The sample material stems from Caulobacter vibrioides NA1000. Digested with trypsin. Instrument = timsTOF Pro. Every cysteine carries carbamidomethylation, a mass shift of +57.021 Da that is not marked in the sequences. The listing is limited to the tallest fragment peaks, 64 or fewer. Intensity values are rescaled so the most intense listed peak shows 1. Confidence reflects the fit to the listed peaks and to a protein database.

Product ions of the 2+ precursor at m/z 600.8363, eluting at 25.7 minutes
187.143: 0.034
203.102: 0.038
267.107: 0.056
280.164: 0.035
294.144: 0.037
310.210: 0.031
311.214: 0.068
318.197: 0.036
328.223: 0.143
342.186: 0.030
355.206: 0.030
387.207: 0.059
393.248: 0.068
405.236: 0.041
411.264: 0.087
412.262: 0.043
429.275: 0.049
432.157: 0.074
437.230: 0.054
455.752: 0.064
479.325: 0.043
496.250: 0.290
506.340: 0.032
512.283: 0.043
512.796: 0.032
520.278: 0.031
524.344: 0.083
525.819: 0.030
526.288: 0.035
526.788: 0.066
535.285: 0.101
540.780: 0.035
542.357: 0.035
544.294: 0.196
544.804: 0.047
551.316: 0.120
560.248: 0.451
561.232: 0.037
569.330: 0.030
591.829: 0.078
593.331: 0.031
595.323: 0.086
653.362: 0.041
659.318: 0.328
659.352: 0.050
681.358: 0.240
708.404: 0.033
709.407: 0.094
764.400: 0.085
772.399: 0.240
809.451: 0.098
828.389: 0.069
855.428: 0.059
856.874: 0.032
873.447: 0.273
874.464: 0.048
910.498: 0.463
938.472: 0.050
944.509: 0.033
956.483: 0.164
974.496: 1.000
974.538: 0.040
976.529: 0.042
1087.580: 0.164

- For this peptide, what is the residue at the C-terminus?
  K, lysine.

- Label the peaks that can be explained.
  294.144 (y2 +M(ox)K), 560.248 (y4 +HE), 659.318 (y5 +V), 772.399 (y6 +L), 873.447 (y7 +T), 437.230 (y7(2+)), 974.496 (y8 +T), 1087.580 (y9 +L), 544.294 (y9(2+)), 328.223 (b3 +ILT), 429.275 (b4 +T), 542.357 (b5 +L), 496.250 (y4-CH4SO), 595.323 (y5-CH4SO), 708.404 (y6-CH4SO), 809.451 (y7-CH4SO), 855.428 (y7-H2O), 910.498 (y8-CH4SO), 956.483 (y8-H2O), 535.285 (y9-H2O(2+)), 310.210 (b3-H2O), 411.264 (b4-H2O), 524.344 (b5-H2O), 591.829 (p-H2O(2+)), 203.102 (internal-TT), 267.107 (internal-HE)

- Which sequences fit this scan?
  ILTTLVHEM(ox)K
Conf.: high

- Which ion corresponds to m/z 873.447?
  The peak at m/z 873.447 is assigned to y7, which represents the last 7 residues (TLVHEMK), charge 1+.

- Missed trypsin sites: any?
  No missed sites.